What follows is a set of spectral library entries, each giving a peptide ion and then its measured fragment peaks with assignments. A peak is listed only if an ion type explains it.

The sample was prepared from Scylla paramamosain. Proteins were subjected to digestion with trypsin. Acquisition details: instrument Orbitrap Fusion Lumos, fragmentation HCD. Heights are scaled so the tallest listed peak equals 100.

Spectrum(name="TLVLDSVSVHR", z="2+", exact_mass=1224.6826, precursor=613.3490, peak_list=[
    (1011.558, 45, "y9+"),
    (912.489, 64, "y8+"),
    (895.462, 5, "y8-NH3+"),
    (799.405, 63, "y7+"),
    (782.379, 5, "y7-NH3+"),
    (684.378, 58, "y6+"),
    (667.351, 4, "y6-NH3+"),
    (597.347, 10, "y5+"),
    (498.278, 19, "y4+"),
    (411.246, 4, "y3+"),
    (314.207, 11, "b3+"),
    (312.178, 8, "y2+"),
    (295.152, 11, "y2-NH3+"),
    (229.118, 5, "int(LD)"),
    (215.139, 73, "b2+"),
    (213.160, 6, "int(LV)"),
    (201.123, 4, "int(LD-CO)"),
    (187.144, 100, "a2+"),
    (187.108, 6, "int(SV)"),
    (185.165, 15, "int(LV-CO)"),
    (175.119, 45, "y1+"),
    (158.092, 6, "y1-NH3+"),
    (110.071, 44, "immonium H")
])
Confidence: high, 99%